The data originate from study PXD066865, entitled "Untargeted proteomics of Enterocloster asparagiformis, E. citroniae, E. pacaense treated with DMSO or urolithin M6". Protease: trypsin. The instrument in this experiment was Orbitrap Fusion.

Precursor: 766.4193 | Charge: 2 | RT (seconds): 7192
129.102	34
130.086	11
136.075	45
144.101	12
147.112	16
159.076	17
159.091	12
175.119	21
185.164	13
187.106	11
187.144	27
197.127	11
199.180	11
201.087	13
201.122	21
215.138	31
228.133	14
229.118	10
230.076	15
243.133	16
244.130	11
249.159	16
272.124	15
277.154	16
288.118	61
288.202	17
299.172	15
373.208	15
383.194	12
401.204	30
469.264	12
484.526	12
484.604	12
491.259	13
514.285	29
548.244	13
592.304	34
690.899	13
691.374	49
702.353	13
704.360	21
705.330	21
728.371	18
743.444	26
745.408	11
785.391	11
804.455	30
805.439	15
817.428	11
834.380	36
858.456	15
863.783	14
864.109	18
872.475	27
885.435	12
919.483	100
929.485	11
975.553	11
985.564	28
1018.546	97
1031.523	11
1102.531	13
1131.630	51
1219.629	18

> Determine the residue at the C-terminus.
The residue is arginine (R).

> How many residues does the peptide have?
It contains 14 residues.

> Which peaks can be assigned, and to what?
y1+ 175.119; y4+ 491.259; y5+ 592.304; y6+ 691.374; y7+ 804.455; y8+ 919.483; y9+ 1018.546; y10+ 1131.630; b2+ 159.076; b3+ 288.118; b4+ 401.204; b5+ 514.285; b7+ 728.371; b4-H2O+ 383.194; a4+ 373.208; internal-VT 201.122; internal-EI-CO 215.138; internal-DL 229.118; internal-EI 243.133

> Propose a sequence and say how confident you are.
TGEILVDLVTSTQR
Match confidence: high, 99%

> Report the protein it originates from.
23S rRNA (Uracil-5-)-methyltransferase RumA (ABID13_004655, A0ABV2G3X9, Enterocloster citroniae), residues 218 to 231; it is shared, with other genes numbering 1.

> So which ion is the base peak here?
m/z 919.483: y8+, the last 8 residues (DLVTSTQR), charge 1+.